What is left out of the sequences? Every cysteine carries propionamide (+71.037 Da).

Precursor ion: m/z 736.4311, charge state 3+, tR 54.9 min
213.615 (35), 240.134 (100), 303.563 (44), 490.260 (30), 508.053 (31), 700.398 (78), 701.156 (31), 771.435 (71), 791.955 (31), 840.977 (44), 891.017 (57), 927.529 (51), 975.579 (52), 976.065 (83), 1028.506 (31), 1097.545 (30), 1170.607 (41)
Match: EKGIVVGIKLDQGVAPLAGTNK
Reliability: 90%
Runners-up: none found
Elemental formula: C98H171N27O30; Theoretical neutral mass: 2206.2685 Da; Matched intensity: 56%; Backbone bonds with an ion: 7 of 21; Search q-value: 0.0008; Species: Bos taurus; Order taken from the database: E1-K2, G3-V5, V6-L10, D11-Q12, G13-V14, P16-L17, A18-K22
Peak identities: 490.260 [y5], 700.398 [y7], 771.435 [y8], 927.529 [y10], 1170.607 [y12], 840.977 [y17^2+], 975.579 [y20^2+], 240.134 [b2-H2O]

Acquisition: The sample derives from Bos taurus. Protease for the digest: trypsin. Tandem mass spectra were obtained on Q Exactive HF.